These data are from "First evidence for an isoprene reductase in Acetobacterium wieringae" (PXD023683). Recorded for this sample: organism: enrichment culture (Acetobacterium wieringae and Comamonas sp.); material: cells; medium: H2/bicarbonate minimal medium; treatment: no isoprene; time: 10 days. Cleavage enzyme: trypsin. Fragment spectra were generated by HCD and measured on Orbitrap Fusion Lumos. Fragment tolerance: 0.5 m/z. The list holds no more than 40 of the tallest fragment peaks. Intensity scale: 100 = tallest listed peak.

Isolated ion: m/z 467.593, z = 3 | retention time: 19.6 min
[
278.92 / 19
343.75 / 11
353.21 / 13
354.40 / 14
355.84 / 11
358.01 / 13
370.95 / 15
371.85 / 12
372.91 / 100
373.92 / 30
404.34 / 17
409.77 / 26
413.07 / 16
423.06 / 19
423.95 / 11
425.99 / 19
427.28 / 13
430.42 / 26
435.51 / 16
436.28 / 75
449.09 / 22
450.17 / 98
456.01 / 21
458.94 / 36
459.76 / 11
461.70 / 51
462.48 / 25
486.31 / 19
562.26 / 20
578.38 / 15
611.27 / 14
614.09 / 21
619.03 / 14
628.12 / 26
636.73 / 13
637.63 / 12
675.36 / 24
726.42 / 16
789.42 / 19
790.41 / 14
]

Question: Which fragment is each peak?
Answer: 430.42 -> y4, 425.99 -> y7^2 +YEK, 372.91 -> y9^3 +EH, 358.01 -> b5^2, 486.31 -> b7^2 +EK, 578.38 -> b9^2 +PS, 628.12 -> b10^2 or y10-H2O^2, 461.70 -> parent-H2O^3

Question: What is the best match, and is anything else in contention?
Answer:
* KREHYEKPSVK, highly likely, 95%